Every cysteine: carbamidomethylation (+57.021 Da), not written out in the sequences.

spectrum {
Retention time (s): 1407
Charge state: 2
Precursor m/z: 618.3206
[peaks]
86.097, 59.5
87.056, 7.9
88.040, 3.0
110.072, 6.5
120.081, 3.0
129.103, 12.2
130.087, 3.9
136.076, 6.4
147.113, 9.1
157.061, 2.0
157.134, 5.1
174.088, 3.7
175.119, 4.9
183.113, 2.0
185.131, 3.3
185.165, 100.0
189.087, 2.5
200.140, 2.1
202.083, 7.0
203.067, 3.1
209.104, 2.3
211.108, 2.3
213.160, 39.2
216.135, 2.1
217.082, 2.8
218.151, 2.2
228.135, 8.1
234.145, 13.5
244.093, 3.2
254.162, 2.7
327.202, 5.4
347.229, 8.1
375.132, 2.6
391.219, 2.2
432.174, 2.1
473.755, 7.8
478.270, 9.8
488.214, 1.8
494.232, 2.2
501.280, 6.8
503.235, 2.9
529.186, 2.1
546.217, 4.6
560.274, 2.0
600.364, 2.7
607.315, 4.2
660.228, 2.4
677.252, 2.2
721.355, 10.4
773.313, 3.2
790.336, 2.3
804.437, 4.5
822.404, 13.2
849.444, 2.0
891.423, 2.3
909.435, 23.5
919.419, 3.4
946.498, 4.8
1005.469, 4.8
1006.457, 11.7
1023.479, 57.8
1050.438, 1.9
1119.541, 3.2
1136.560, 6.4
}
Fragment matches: imm(L/I) 86.10 | imm(N) 87.06 | y1-H2O 129.10 | y1-NH3 130.09 | y1 147.11 | int(NS-CO) 174.09 | a2 185.17 | int(ST) 189.09 | int(LN-CO) 200.14 | int(NS) 202.08 | b2 213.16 | y2-H2O 216.14 | int(LN) 228.14 | y2 234.15 | int(NE) 244.09 | b3 327.20 | y3 347.23 | int(NEM) 375.13 | int(STNE) 432.17 | y4 478.27 | int(NEML) 488.21 | y9-H2O 2+ 503.24 | y10-NH3 2+ 560.27 | y5 607.32 | y6 721.36 | y7 822.40 | y8-H2O 891.42 | y8 909.44 | y9-H2O 1005.47 | y9-NH3 1006.46 | y9 1023.48 | y10-NH3 1119.54 | y10 1136.56
Top candidate: VLNSTNEMLSK
Match probability: 99%
Competing matches: nothing close
Modified residues: none
Monoisotopic mass: 1234.6227 Da
Error: +3.2 ppm
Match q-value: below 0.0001
Protein: Toxin VasX N-terminal region domain-containing protein (GPY51_24255, A0A6L9JXN9)
Organism: Photorhabdus laumondii

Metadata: In terms of species, the sample is from Photorhabdus laumondii. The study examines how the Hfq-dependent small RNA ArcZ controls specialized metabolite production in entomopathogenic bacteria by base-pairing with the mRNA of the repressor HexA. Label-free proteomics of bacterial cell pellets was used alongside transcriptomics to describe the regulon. Protease for the digest: trypsin. Acquired on Q Exactive.